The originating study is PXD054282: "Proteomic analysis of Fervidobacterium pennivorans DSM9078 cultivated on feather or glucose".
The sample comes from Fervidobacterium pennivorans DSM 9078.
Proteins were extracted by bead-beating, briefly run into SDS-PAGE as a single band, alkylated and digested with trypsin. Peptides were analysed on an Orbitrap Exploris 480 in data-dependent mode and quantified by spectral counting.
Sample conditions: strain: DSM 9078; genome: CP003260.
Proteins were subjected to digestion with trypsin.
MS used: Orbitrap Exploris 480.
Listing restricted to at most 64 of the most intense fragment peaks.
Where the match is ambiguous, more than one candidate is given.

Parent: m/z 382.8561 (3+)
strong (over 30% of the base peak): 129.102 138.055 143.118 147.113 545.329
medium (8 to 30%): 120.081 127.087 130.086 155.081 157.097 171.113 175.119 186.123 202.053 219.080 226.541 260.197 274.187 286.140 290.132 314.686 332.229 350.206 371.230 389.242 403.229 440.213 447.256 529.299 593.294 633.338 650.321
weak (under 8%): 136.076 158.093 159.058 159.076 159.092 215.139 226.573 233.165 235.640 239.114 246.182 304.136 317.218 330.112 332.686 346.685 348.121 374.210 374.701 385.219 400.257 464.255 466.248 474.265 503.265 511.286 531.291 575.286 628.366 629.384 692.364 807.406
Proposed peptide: TTHEFGAEVR - 0.90
Cleavages seen: 6 of 9 | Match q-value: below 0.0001 | Source protein: Uncharacterized protein (Ferpe_1924, H9UEN0) | Precursor neutral mass: 1145.546 Da | Termini: one end was not made by the enzyme | Stretches of unproven order: T1-H3, E4-F5
Identified fragments:
| m/z | ion |
|---|---|
| 120.08 | Imm-F |
| 158.09 | y1-NH3 |
| 175.12 | y1 |
| 274.19 | y2 |
| 385.22 | y3-H2O |
| 403.23 | y3 |
| 474.27 | y4 |
| 531.29 | y5 |
| 807.41 | y7 |